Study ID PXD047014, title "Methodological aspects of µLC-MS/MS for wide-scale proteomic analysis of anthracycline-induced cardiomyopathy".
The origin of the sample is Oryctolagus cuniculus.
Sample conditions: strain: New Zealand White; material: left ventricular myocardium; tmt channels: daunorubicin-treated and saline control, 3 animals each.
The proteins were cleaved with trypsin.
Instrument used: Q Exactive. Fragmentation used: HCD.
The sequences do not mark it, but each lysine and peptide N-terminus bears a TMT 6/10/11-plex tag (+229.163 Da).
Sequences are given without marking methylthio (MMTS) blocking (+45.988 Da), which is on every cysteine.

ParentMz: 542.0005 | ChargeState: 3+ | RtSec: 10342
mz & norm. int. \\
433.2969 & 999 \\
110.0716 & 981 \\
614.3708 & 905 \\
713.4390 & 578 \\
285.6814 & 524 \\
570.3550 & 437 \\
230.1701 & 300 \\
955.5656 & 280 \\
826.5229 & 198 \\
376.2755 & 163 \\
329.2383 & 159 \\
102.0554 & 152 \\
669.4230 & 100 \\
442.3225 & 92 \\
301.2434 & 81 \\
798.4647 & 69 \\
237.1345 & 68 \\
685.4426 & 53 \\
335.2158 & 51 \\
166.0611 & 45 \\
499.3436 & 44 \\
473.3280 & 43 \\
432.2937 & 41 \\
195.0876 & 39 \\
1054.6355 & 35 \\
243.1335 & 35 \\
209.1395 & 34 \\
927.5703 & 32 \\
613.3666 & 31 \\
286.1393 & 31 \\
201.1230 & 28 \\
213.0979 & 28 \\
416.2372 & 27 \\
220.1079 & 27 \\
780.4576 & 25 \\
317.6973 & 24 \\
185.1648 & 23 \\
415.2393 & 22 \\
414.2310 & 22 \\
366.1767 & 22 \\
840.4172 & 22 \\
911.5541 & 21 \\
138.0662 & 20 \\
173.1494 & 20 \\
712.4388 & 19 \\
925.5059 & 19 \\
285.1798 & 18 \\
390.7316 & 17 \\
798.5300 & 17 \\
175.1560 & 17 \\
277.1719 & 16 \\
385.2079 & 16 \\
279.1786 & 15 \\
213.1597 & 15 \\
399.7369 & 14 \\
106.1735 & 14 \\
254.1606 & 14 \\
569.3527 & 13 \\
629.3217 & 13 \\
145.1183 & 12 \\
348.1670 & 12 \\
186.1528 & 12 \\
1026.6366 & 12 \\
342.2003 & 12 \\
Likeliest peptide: VLGDVIEVHGK - very strong
Mods: only the fixed ones; Formula: C68[13C]8H128N16[15N]2O20; Precursor mass error: +2.2 ppm; Bonds covered: 10 of 10; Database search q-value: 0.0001; Source protein: Alpha-crystallin B chain (CRYAB, P41316); Location: 93-103; Neutral mass: 1622.980 Da; Order taken from the database: none
Annotation:
mz,ion
102.06,immonium E
110.07,immonium H
185.16,int VI-CO
195.09,int HG
209.14,int VH-CO
213.16,int VI
230.17,whole tag
237.13,int VH
243.13,int IE
277.17,y3-NH3^2
285.68,y3^2
286.14,int LGD
301.24,a1
329.24,b1
335.22,y4^2
342.20,int VIE
348.17,int EVH-H2O
366.18,int EVH
376.28,y1
385.21,int LGDV
390.73,y5-H2O^2
399.74,y5^2
433.30,y2
442.32,b2
499.34,b3
570.36,y3
614.37,b4
669.42,y4
685.44,a5
713.44,b5
780.46,y5-H2O
798.46,y5
798.53,a6
826.52,b6
911.55,y6
927.57,a7
955.57,b7
1026.64,a8
1054.64,b8